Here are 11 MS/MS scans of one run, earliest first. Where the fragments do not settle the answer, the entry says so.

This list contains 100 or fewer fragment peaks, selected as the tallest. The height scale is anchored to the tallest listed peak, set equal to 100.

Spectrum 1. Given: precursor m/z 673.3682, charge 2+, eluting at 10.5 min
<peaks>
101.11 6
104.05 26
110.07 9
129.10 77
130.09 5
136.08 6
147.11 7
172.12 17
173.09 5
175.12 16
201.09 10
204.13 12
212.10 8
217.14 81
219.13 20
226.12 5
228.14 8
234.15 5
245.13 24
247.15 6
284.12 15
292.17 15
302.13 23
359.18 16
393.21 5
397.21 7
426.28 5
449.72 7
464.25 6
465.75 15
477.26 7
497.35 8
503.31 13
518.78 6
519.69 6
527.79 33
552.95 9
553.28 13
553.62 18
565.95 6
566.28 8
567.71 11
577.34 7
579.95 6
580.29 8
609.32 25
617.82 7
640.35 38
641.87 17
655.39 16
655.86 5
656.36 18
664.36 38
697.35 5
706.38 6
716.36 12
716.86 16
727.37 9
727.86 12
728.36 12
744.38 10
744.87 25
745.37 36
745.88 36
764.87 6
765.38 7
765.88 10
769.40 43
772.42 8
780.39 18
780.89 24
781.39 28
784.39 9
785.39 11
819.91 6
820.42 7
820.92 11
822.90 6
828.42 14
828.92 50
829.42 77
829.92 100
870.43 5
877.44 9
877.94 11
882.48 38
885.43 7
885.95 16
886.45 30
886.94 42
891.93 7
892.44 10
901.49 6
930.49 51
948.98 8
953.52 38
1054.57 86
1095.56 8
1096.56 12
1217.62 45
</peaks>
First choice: KYTALEHNTIR, secure
Calculated monoisotopic mass: 1344.7150 Da
Matched intensity: 26%
What each peak is: {"y9": 1054.57, "y10": 1217.62, "y6": 769.40, "precursor-H2O(2+)": 664.36, "y5": 640.35, "y8": 953.52, "y7": 882.48, "y9(2+)": 527.79, "y10(2+)": 609.32, "y1": 175.12, "b2": 292.17, "imm(H)": 110.07, "y8(2+)": 477.26, "b5": 577.34, "b4": 464.25, "imm(Y)": 136.08, "b6": 706.38, "y9-H2O(2+)": 518.78, "a1": 101.11, "b3": 393.21}

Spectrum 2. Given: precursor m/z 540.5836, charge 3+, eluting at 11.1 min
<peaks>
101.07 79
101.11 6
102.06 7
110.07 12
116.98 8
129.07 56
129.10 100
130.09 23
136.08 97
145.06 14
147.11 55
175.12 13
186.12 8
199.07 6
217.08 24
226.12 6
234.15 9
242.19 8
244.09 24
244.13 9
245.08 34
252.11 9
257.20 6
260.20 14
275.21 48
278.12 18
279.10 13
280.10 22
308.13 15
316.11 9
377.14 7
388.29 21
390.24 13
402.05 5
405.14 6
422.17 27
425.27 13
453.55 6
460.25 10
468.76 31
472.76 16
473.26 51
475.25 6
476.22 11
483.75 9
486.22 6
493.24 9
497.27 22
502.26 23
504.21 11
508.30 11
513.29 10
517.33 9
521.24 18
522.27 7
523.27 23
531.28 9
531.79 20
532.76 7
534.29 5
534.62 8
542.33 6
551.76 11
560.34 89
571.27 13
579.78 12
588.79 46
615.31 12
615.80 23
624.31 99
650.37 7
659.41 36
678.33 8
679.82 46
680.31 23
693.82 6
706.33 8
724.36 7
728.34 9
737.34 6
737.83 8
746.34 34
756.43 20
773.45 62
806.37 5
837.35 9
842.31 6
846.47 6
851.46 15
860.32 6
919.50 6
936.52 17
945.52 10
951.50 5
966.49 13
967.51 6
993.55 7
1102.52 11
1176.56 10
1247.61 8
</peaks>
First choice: GADEAGH[Oxidation]DGNYELKK, favoured
What each peak is: {"y1-H2O": 129.10, "y11(2+)": 624.31, "imm(Y)": 136.08, "a2": 101.07, "b2": 129.07, "y1": 147.11, "y2": 275.21, "y12-H2O(2+)": 679.82, "y10(2+)": 588.79, "DE internal": 245.08, "y13(2+)": 746.34, "DE-CO internal": 217.08, "b3": 244.09, "y1-NH3": 130.09, "y12-NH3(2+)": 680.31, "y3": 388.29, "NY internal": 278.12, "y7": 851.46, "y8": 966.49, "y10-H2O(2+)": 579.78, "y11-H2O(2+)": 615.31, "imm(H)": 110.07, "y9-NH3(2+)": 551.76, "y9-NH3": 1102.52, "y10": 1176.56, "y8(2+)": 483.75, "ADE internal": 316.11, "y4": 517.33, "y13-NH3(2+)": 737.83, "LK internal": 242.19, "y11": 1247.61, "imm(E)": 102.06, "y2-H2O": 257.20, "imm(K)": 101.11, "YELK internal": 534.29}

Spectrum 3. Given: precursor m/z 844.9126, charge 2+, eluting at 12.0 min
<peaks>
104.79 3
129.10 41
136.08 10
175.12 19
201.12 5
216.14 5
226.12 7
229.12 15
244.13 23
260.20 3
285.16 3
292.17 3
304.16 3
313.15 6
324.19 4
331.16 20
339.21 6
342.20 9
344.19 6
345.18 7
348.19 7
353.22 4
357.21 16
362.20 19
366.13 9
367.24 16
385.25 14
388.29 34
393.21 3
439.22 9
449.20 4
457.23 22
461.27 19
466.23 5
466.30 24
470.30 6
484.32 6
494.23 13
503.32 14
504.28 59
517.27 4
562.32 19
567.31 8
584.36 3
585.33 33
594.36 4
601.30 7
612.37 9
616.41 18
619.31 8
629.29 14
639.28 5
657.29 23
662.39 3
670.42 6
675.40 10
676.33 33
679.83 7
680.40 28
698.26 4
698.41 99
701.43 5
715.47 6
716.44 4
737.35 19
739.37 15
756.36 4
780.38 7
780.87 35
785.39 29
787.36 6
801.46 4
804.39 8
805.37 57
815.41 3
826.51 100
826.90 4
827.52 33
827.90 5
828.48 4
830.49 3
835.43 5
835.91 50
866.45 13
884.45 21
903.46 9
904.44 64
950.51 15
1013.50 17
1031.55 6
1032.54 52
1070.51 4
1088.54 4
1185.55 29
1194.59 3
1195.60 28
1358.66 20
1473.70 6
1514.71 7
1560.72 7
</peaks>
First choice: KSDYYKVEGN[Deamidated]TVER, secure
Calculated monoisotopic mass: 1687.8053 Da
Matched intensity: 48%
What each peak is: {"y8": 904.44, "y4": 504.28, "y7": 805.37, "y9": 1032.54, "precursor-H2O(2+)": 835.91, "y13(2+)": 780.87, "y6": 676.33, "b6": 785.39, "b10": 1185.55, "y10": 1195.60, "b5": 657.29, "b7": 884.45, "y11": 1358.66, "b3": 331.16, "y12(2+)": 737.35, "y1": 175.12, "b8": 1013.50, "KVE internal": 357.21, "VE internal": 229.12, "a5": 629.29, "b4": 494.23, "b7-H2O": 866.45, "imm(Y)": 136.08, "SDY internal": 366.13, "y5": 619.31, "b13": 1514.71, "y13": 1560.72, "y11(2+)": 679.83, "y5-H2O": 601.30, "y12": 1473.70, "KVE-H2O internal": 339.21, "b3-H2O": 313.15, "y7-H2O": 787.36, "b5-H2O": 639.28, "a4": 466.23, "b2": 216.14, "TV internal": 201.12, "b9": 1070.51, "YK internal": 292.17, "y2": 304.16}

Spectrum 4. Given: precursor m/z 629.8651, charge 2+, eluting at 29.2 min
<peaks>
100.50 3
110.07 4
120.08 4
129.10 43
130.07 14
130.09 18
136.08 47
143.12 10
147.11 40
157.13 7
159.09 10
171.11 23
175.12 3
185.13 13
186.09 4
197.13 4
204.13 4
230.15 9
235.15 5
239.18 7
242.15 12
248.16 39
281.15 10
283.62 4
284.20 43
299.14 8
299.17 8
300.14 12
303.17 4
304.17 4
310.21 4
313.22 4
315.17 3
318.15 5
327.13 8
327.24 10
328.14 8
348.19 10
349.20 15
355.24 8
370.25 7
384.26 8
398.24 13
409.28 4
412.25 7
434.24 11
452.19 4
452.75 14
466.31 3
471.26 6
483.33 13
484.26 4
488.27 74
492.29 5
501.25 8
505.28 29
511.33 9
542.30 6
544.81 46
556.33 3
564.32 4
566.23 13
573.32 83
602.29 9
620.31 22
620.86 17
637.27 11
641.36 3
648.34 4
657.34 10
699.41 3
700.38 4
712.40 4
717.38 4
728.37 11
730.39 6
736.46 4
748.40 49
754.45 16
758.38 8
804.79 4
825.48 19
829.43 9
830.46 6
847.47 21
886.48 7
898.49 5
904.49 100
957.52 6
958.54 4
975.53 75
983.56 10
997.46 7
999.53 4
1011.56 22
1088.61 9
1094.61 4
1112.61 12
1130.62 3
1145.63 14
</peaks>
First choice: LGLAGVKDAWTK, secure
Calculated monoisotopic mass: 1257.7081 Da
Matched intensity: 73%
What each peak is: {"y8": 904.49, "y11(2+)": 573.32, "y9": 975.53, "y9(2+)": 488.27, "y6": 748.40, "y10(2+)": 544.81, "y1-H2O": 129.10, "b3": 284.20, "y1": 147.11, "y2": 248.16, "y4": 505.28, "b2": 171.11, "y5": 620.31, "b10": 1011.56, "y7": 847.47, "b9": 825.48, "y1-NH3": 130.09, "precursor-H2O(2+)": 620.86, "b8": 754.45, "y8(2+)": 452.75, "y11": 1145.63, "LA internal": 185.13, "a6": 483.33, "b11": 1112.61, "GLA internal": 242.15, "y3": 434.24, "imm(W)": 159.09, "a10": 983.56, "a2": 143.12, "a4": 327.24, "y10": 1088.61, "y2-H2O": 230.15, "b6": 511.33, "y5-H2O": 602.29, "b4": 355.24, "a5": 384.26, "KDAW internal": 501.25, "GLAG internal": 299.17, "y8-H2O": 886.48, "LA-CO internal": 157.13, "b5": 412.25, "y9-H2O": 957.52, "y6-H2O": 730.39, "b11-H2O": 1094.61, "y11-H2O(2+)": 564.32, "KDA internal": 315.17}

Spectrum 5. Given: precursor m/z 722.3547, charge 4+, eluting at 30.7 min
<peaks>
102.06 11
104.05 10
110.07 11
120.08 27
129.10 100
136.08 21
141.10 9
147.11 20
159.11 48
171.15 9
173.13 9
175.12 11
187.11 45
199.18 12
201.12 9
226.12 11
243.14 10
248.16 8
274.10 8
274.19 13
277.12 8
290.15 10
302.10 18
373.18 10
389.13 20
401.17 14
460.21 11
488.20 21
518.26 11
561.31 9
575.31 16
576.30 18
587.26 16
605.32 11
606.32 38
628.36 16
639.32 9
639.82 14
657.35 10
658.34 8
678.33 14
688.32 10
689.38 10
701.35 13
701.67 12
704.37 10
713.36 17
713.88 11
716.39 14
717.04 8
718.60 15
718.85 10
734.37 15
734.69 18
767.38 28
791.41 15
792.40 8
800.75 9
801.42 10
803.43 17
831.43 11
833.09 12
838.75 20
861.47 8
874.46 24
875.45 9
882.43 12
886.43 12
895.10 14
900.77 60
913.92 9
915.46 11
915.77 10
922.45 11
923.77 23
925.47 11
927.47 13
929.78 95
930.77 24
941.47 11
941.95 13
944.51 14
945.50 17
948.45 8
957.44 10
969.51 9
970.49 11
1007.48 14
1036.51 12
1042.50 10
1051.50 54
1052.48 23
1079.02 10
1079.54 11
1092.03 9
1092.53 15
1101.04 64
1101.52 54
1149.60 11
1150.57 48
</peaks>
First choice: VSGEDVVVSGANKEFVGQTAANIEQATK + a potassium ion in place of a proton (+37.956 Da) (site open), probable
What each peak is: {"y1-H2O": 129.10, "y27(3+)": 929.78, "y21(2+)": 1101.04, "y26(3+)": 900.77, "y20(2+)": 1051.50, "a2": 159.11, "y22(2+)": 1150.57, "b2": 187.11, "y22(3+)": 767.38, "imm(F)": 120.08, "y8": 874.46, "b5": 488.20, "SGED internal": 389.13, "y24(3+)": 838.75, "y1": 147.11, "GED internal": 302.10, "y5": 576.30, "y7": 803.43, "y9": 945.50, "b6": 587.26, "y21-NH3(2+)": 1092.53, "y21(3+)": 734.37, "GEDV internal": 401.17, "imm(E)": 102.06, "b3-H2O": 226.12, "a5": 460.21, "y13-NH3(2+)": 657.35, "b4": 373.18, "y6": 689.38, "b21(2+)": 1042.50, "IE internal": 243.14, "y21-H2O(2+)": 1092.03, "y2": 248.16, "SGE internal": 274.10}

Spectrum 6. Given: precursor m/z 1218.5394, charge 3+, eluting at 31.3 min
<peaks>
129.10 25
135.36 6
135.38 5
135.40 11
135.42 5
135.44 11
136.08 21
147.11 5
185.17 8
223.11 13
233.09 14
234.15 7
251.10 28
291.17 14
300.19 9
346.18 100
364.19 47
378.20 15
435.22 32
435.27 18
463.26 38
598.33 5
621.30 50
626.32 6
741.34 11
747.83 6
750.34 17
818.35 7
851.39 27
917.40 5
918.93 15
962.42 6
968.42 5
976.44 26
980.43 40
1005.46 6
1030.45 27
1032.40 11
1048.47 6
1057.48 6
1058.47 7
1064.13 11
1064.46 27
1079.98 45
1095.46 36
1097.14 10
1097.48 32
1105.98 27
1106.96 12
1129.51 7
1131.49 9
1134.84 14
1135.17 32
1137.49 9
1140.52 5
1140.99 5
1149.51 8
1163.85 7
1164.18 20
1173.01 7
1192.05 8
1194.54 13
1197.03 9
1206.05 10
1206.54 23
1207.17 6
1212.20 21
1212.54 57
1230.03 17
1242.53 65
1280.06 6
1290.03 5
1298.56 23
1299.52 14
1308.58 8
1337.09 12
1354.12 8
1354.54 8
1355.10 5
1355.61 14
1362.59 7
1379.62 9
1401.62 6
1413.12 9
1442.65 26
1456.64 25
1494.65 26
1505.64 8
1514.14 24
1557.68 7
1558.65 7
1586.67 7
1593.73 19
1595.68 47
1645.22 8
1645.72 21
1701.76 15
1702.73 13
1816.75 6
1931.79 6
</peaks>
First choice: YSLVYDSTQHNADVKDDGSDSIFDETEWGSGSK with an M+1 precursor, secure
Calculated monoisotopic mass: 3651.5761 Da
Matched intensity: 83%
What each peak is: {"b3-H2O": 346.18, "y11": 1242.53, "precursor-NH3(3+)": 1212.54, "y6": 621.30, "y29(2+)": 1595.68, "b3": 364.19, "y20(2+)": 1079.98, "y9": 980.43, "b4": 463.26, "y10": 1095.46, "y5": 435.22, "b20-NH3(2+)": 1097.48, "y31(3+) isotope": 1135.17, "b2": 251.10, "y19(2+)": 1030.45, "b20(2+)": 1105.98, "y8": 851.39, "b17(2+)": 976.44, "b13": 1494.65, "y13": 1442.65, "y27(2+)": 1456.64, "y1-H2O": 129.10, "y28(2+)": 1514.14, "y24(2+)": 1298.56, "y30(2+) isotope": 1645.72, "imm(Y)": 136.08, "precursor-H2O(3+)": 1212.20, "y32(3+) isotope": 1164.18, "b14": 1593.73, "y7": 750.34, "y23(2+)": 1230.03, "b16(2+)": 918.93, "y4": 378.20, "y12": 1355.61, "y3": 291.17, "y31(3+)": 1134.84, "b2-H2O": 233.09, "b10": 1194.54, "a2": 223.11, "b24(2+)": 1337.09, "b6": 741.34, "b22(2+)": 1206.05, "y30(3+)": 1097.14, "b12": 1379.62, "y26(2+)": 1413.12, "b22-H2O(2+)": 1197.03, "y21(2+)": 1137.49, "SLV internal": 300.19, "y28-NH3(2+)": 1505.64, "b11": 1308.58, "y30(2+)": 1645.22, "b21(2+)": 1149.51, "y14": 1557.68, "y29-H2O(2+)": 1586.67, "y32(3+)": 1163.85, "y25(2+)": 1362.59, "y2": 234.15, "y22(2+)": 1173.01, "b9": 1057.48, "y17": 1816.75, "y9-H2O": 962.42, "y18": 1931.79, "b13(2+)": 747.83, "b25(2+)": 1401.62, "b5": 626.32, "b19(2+)": 1048.47, "a5": 598.33, "y1": 147.11, "y24-NH3(2+)": 1290.03, "b21-NH3(2+)": 1140.99}

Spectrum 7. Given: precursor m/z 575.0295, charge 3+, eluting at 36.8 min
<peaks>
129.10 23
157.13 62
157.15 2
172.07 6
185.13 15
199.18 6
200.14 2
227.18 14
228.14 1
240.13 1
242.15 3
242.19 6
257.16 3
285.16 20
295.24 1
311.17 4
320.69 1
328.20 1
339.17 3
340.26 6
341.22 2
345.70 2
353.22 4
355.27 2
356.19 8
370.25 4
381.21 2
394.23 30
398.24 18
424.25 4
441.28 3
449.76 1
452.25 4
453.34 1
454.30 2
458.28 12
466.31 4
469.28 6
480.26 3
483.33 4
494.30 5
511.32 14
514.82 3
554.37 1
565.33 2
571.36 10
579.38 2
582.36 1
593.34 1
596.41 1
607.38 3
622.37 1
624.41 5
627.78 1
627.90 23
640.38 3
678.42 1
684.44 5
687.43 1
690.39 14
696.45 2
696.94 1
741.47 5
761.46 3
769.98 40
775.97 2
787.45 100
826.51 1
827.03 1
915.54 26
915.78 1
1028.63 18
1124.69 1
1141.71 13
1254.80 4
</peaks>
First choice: AIGNIILIKPPITGRF, secure
Calculated monoisotopic mass: 1722.0556 Da
Matched intensity: 82%
What each peak is: {"y7": 787.45, "a2": 157.13, "y14(2+)": 769.98, "y7(2+)": 394.23, "y8": 915.54, "y11(2+)": 627.90, "IGN internal": 285.16, "y9": 1028.63, "IGNI internal": 398.24, "b2": 185.13, "y6": 690.39, "II internal": 227.18, "y10": 1141.71, "y8(2+)": 458.28, "y10(2+)": 571.36, "b4": 356.19, "IK internal": 242.19, "GN internal": 172.07, "IIL internal": 340.26, "b5": 469.28, "II-CO internal": 199.18, "b5-NH3": 452.25, "y11": 1254.80, "a5": 441.28, "b4-NH3": 339.17, "y4": 480.26, "b3": 242.15, "y14-NH3(2+)": 761.46, "y9(2+)": 514.82, "NI-CO internal": 200.14, "b6-NH3": 565.33, "y6(2+)": 345.70, "NII internal": 341.22, "NIIL internal": 454.30, "LIK internal": 355.27, "b6": 582.36, "y5": 593.34, "NI internal": 228.14, "IILI internal": 453.34, "a6": 554.37, "y15(2+)": 826.51, "b7-NH3": 678.42, "y8-NH3(2+)": 449.76, "a4": 328.20, "y10-NH3": 1124.69, "PPITGR internal": 622.37}

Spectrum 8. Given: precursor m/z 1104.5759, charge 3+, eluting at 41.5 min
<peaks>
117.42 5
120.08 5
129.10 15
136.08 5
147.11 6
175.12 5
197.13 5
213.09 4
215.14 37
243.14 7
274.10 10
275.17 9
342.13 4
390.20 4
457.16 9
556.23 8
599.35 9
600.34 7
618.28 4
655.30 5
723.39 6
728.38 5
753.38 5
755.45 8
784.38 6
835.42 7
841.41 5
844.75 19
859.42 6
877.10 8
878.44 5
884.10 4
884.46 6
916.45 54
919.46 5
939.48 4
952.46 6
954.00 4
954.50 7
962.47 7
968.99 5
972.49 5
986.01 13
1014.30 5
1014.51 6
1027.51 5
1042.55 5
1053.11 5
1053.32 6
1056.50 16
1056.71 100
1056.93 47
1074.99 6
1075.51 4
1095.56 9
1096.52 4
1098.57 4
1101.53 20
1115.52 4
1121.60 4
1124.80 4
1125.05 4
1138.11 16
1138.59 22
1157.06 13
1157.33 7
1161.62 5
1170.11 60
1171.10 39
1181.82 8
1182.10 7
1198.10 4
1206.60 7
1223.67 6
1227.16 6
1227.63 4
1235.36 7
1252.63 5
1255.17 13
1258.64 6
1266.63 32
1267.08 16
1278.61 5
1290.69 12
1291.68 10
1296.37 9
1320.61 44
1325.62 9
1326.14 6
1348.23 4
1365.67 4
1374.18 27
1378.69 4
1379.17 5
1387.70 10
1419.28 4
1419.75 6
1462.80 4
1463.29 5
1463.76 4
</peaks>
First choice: SDALSGSLAGIPGTLPETLEKM[Oxidation]EIEPQLLER with an M+1 precursor, favoured
What each peak is: {"y20(2+)": 1170.11, "y20-CH4SO(2+)": 1138.11, "y16(2+)": 986.01, "y22(2+)": 1255.17, "y23(2+)": 1290.69, "b3": 274.10, "y6": 755.45, "b11-H2O": 954.50, "b9-H2O": 784.38, "b16-H2O": 1419.75, "b10": 859.42, "y17(2+)": 1042.55, "y1": 175.12, "b10-H2O": 841.41, "b11": 972.49, "y20-NH3(2+)": 1161.62, "y26(2+)": 1419.28, "b7": 618.28, "b14": 1227.63, "y19(2+)": 1121.60, "y27(2+)": 1462.80, "precursor-NH3(3+)": 1098.57}

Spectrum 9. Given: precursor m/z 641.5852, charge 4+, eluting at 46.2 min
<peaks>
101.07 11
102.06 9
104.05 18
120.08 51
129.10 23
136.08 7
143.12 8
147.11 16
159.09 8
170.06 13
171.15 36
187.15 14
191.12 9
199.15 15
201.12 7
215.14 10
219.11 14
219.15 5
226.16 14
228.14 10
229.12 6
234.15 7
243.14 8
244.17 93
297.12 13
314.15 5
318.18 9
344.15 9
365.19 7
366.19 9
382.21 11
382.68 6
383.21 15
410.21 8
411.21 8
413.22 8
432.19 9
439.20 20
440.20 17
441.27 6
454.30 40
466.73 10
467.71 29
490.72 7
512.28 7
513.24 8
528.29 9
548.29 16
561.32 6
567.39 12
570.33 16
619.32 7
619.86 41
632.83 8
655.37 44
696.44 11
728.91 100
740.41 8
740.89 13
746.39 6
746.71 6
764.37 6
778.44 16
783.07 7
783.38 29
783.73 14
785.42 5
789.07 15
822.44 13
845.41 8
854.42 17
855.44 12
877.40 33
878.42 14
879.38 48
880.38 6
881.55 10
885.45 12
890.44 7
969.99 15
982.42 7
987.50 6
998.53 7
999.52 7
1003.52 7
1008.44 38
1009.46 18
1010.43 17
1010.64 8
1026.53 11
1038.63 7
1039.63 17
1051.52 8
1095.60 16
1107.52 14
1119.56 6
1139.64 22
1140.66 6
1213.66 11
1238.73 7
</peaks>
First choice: VVQNAIDDMVFAVEEGKEIPLPK + a sodium ion in place of a proton (+21.982 Da) (site open), probable
What each peak is: {"y13(2+)": 728.91, "y2": 244.17, "imm(F)": 120.08, "y12(2+)": 655.37, "y11(2+)": 619.86, "y4": 454.30, "b9": 1008.44, "a2": 171.15, "b8": 877.40, "y1-H2O": 129.10, "y10": 1139.64, "imm(M)": 104.05, "y14(2+)": 778.44, "y10(2+)": 570.33, "y1": 147.11, "y17(2+)": 969.99, "b2": 199.15, "y21(3+)": 789.07, "FA internal": 219.11, "y2-H2O": 226.16, "b10": 1107.52, "y5": 567.39, "imm(Q)": 101.07, "y6": 696.44, "y18(2+)": 1026.53, "y8": 881.55, "EI-CO internal": 215.14, "VQ internal": 228.14, "imm(E)": 102.06, "VFA internal": 318.18, "FA-CO internal": 191.12, "EI internal": 243.14, "VE-CO internal": 201.12, "b5": 512.28, "y20(3+)": 746.39, "y10-H2O(2+)": 561.32, "y8(2+)": 441.27, "VE internal": 229.12, "QNA internal": 314.15}

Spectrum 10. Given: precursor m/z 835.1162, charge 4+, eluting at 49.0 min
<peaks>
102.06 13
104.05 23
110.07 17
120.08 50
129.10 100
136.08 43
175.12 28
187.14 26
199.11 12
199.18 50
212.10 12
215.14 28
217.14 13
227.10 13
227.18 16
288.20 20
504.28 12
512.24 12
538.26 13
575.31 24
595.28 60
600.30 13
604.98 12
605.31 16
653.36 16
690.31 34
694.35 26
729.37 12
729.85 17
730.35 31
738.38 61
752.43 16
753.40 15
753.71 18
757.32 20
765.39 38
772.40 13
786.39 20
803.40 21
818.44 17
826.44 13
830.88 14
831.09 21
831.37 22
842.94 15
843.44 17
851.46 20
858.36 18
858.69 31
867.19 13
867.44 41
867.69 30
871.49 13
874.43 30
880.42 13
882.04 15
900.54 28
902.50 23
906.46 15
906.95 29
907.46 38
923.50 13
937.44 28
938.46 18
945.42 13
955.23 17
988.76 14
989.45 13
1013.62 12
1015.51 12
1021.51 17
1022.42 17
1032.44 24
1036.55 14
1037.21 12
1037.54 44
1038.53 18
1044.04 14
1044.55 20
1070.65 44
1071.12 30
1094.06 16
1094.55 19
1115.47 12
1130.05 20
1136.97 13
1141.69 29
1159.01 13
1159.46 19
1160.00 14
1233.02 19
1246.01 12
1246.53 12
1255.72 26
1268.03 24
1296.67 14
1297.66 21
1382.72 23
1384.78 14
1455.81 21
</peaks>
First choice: KNMMNAIAFSSVMEQTATFEMGDAVGSFER + a calcium ion in place of two protons (+37.947 Da) (site open), uncertain
What each peak is: {"y5": 595.28, "imm(F)": 120.08, "y7": 765.39, "b6": 690.31, "b8": 874.43, "y1": 175.12, "y9": 937.44, "y6": 694.35, "y23(2+)": 1268.03, "imm(M)": 104.05, "b7": 803.40, "y18(2+)": 1022.42, "b9": 1021.51, "y4": 538.26, "imm(E)": 102.06, "y8": 880.42, "y20(2+)": 1115.47}

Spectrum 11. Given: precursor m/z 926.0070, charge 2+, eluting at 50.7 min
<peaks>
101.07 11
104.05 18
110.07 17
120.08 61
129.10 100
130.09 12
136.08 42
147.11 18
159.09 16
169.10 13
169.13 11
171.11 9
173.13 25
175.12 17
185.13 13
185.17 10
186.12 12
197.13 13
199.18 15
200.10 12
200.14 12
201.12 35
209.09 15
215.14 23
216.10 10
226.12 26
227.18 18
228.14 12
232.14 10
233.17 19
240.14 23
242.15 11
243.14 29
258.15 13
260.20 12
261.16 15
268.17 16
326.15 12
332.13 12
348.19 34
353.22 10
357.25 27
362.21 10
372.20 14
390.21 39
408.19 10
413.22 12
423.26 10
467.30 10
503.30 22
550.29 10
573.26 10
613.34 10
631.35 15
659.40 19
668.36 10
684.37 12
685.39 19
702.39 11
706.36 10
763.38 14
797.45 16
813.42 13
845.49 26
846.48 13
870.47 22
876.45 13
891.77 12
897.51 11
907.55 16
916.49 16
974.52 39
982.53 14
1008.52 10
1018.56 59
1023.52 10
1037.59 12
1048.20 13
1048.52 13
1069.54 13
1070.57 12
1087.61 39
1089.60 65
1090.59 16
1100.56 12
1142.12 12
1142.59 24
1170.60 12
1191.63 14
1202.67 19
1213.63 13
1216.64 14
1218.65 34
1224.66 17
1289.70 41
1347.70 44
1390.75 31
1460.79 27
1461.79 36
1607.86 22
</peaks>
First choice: NKFIEMIESVSNIIGR with an M+1 precursor, secure
Calculated monoisotopic mass: 1848.9768 Da
Matched intensity: 29%
What each peak is: {"imm(F)": 120.08, "y12": 1347.70, "y9": 974.52, "b3": 390.21, "y10": 1087.61, "y13 isotope": 1461.79, "y11": 1218.65, "b2": 243.14, "y13": 1460.79, "b2-NH3": 226.12, "y8": 845.49, "b4": 503.30, "y14": 1607.86, "imm(M)": 104.05, "y1": 175.12, "precursor-H2O(2+)": 916.49, "b3-H2O": 372.20, "b10": 1191.63, "b6": 763.38, "b7": 876.45, "y10-NH3": 1070.57, "y2": 232.14}

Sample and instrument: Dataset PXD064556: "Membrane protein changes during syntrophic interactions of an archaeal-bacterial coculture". Species listed for the study: Nitratidesulfovibrio vulgaris str. Hildenborough and Methanococcus maripaludis S2. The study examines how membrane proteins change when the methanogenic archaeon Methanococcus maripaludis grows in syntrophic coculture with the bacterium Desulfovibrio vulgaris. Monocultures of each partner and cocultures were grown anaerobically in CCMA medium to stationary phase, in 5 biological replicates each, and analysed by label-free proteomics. Sample details: treatment: monoculture; material: whole cells; medium: CCMA medium, anaerobic, 37 °C; time: stationary phase. Digested with trypsin. Instrument: Orbitrap Exploris 480, HCD.